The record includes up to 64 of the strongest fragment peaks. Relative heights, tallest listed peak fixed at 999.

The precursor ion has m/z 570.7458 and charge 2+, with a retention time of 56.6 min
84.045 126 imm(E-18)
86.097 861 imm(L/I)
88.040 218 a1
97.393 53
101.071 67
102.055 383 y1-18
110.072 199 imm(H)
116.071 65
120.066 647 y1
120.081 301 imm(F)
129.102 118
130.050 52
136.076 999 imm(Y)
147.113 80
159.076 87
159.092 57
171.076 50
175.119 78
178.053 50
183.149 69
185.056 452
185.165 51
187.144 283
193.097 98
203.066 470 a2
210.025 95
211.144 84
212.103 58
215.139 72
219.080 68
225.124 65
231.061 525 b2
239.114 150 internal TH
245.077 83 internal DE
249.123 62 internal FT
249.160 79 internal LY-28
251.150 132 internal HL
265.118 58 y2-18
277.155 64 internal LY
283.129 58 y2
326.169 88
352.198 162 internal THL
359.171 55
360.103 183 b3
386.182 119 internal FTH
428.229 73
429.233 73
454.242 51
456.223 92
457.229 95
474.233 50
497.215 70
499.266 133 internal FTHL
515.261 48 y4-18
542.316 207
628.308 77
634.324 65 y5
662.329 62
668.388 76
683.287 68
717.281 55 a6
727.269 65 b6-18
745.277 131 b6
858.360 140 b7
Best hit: DDEFTHLYT
Certainty: 99%
Lower-ranked matches: nothing close
Mods: none; Molecular formula: C51H69N11O19; Theoretical neutral mass: 1139.4771 Da; Matched intensity: 66%; Bonds covered: 6 of 8; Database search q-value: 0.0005; Protein: Calreticulin (PLOB_00030976, A0ABN8MUR4); Position in protein: 167-175; Taxon: Porites lobata; Termini: one end was not made by the enzyme

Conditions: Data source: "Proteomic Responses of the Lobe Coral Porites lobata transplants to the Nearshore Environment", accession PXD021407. Sample from Porites lobata. Recorded for this sample: material: coral fragment; extract: host S9 post-mitochondrial protein fraction, tryptic digest. For digestion, trypsin was used. Setup: Q Exactive, HCD.